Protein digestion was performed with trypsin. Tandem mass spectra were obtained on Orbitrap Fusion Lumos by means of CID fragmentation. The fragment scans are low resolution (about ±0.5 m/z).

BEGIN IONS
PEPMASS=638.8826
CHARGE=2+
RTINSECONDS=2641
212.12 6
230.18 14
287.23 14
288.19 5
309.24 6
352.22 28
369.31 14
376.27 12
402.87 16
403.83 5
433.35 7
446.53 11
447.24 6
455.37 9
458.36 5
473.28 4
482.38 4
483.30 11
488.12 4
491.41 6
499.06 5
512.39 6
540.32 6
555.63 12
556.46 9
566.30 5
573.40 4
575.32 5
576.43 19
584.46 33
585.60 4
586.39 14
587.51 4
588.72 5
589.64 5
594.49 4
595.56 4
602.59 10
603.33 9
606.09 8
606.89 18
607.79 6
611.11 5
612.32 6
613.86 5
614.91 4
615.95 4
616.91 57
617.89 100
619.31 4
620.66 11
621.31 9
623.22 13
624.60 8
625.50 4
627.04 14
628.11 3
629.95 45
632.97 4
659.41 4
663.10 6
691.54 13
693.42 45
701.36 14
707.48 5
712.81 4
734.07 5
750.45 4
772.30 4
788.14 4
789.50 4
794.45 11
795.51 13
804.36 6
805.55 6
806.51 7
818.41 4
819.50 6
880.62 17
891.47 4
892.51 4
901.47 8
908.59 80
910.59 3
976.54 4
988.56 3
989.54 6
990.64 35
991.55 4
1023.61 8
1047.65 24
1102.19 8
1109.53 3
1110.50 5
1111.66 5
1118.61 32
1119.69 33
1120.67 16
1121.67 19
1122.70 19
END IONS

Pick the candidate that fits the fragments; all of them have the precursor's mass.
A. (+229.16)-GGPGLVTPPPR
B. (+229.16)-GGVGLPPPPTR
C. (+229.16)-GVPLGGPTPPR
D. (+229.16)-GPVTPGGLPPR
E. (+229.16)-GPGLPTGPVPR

Option D. The matched b and y ions number 6 for A, 4 for B, 10 for C, 12 for D and 4 for E.

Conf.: very strong
Labelled peaks: 908.59 [b8]; 693.42 [y7]; 629.95 [p-H2O²⁺]; 990.64 [y10]; 584.46 [b4]; 352.22 [y3-NH3]; 880.62 [a8]; 369.31 [y3]; 287.23 [b1]; 795.51 [b7]; 794.45 [y8]; 483.30 [b3]; 455.37 [a3]; 566.30 [b4-H2O]; 585.60 [b4 13C]; 482.38 [y4]; 991.55 [y10 13C]